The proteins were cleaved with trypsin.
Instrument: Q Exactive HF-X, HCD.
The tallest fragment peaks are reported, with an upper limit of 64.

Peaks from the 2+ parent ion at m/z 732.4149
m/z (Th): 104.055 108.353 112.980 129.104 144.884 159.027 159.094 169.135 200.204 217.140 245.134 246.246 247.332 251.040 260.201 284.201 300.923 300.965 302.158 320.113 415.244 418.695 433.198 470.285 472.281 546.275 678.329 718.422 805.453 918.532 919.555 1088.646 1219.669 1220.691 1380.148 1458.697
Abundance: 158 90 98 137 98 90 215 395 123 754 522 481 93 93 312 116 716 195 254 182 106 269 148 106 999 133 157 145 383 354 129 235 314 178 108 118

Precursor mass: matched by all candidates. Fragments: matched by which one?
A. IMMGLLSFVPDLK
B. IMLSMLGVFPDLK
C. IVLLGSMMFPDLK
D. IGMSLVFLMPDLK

Selected: A, IMMGLLSFVPDLK.

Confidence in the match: 99%
Fragment assignments:
immonium M 104.055
y1-H2O 129.104
a2 217.140
b2 245.134
y2 260.201
internal-GLL 284.201
internal-MGL 302.158
internal-MMG 320.113
internal-MGLL 415.244
b4 433.198
y4 472.281
y6 718.422
y7 805.453
y8 918.532
y10 1088.646